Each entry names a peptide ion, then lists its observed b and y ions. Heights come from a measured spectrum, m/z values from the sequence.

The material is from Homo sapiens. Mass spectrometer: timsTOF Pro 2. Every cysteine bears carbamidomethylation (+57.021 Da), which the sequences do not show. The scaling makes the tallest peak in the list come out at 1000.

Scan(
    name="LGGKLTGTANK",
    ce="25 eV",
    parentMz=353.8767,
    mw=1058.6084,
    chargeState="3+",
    peaks={704.394: (424, "y7"), 591.310: (118, "y6"), 490.262: (682, "y5"), 433.241: (294, "y4"), 356.229: (412, "b4"), 332.193: (1000, "y3")}
)

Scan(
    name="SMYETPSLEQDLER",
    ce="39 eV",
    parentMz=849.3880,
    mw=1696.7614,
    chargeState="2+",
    peaks={1479.696: (331, "y12"), 1316.633: (483, "y11"), 1187.590: (831, "y10"), 1086.543: (1000, "y9"), 1038.445: (186, "b9"), 989.490: (432, "y8"), 902.458: (110, "y7"), 789.374: (102, "y6"), 709.286: (322, "b6"), 660.331: (491, "y5"), 612.233: (602, "b5"), 532.273: (212, "y4"), 511.186: (644, "b4"), 417.246: (398, "y3"), 382.143: (712, "b3"), 304.162: (381, "y2")}
)

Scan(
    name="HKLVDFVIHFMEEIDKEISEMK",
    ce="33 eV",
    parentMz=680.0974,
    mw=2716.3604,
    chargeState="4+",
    peaks={1221.603: (118, "y10"), 1220.615: (237, "b20++"), 1120.534: (108, "y18++"), 1092.561: (237, "y9"), 1063.021: (333, "y17++"), 952.561: (527, "b8"), 883.410: (398, "y14++"), 869.953: (527, "b14++"), 864.450: (484, "y7"), 839.477: (237, "b7"), 813.411: (409, "b13++"), 748.890: (484, "b12++"), 741.347: (1000, "y12++"), 740.409: (247, "b6"), 736.355: (774, "y6"), 684.368: (108, "b11++"), 675.826: (108, "y11++"), 618.848: (527, "b10++"), 607.312: (441, "y5"), 593.341: (237, "b5"), 545.314: (247, "b9++"), 494.228: (882, "y4"), 490.242: (441, "y8++"), 478.314: (344, "b4"), 476.784: (129, "b8++"), 432.728: (742, "y7++"), 379.245: (409, "b3"), 370.708: (538, "b6++"), 278.153: (527, "y2"), 266.161: (452, "b2")}
)

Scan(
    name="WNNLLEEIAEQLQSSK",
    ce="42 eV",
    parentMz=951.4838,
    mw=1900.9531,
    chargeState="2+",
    peaks={1668.823: (549, "b14"), 1601.838: (293, "y14"), 1581.791: (342, "b13"), 1487.795: (305, "y13"), 1374.711: (146, "y12"), 1261.627: (268, "y11"), 1212.589: (683, "b10"), 1132.584: (841, "y10"), 1083.547: (402, "b9"), 1012.510: (256, "b8"), 1003.542: (646, "y9"), 899.426: (708, "b7"), 890.458: (671, "y8"), 819.421: (610, "y7"), 770.383: (744, "b6"), 690.378: (256, "y6"), 641.341: (195, "b5"), 562.320: (1000, "y5"), 528.257: (122, "b4"), 449.235: (659, "y4"), 415.172: (866, "b3"), 321.177: (622, "y3"), 301.130: (659, "b2")}
)

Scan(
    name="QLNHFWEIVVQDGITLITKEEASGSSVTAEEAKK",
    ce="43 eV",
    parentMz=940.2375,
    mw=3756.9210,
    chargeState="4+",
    peaks={1345.708: (326, "y26++"), 1266.663: (490, "b10"), 1247.652: (337, "b21++"), 1246.640: (102, "y24++"), 1193.601: (255, "y12"), 1183.131: (428, "b20++"), 1182.611: (204, "y23++"), 1167.595: (255, "b9"), 1125.097: (459, "y22++"), 1106.569: (112, "y11"), 1096.586: (235, "y21++"), 1068.526: (898, "b8"), 1054.562: (582, "b18++"), 1049.547: (459, "y10"), 1040.044: (582, "y20++"), 989.521: (357, "y19++"), 955.442: (479, "b7"), 875.483: (112, "y8"), 826.399: (214, "b6"), 825.913: (265, "y16++"), 783.889: (623, "b13++"), 697.864: (102, "b11++"), 675.367: (521, "y6"), 633.835: (439, "b10++"), 604.330: (408, "y5"), 597.304: (735, "y12++"), 584.301: (500, "b9++"), 534.767: (1000, "b8++"), 481.761: (561, "y9++"), 478.225: (714, "b7++")}
)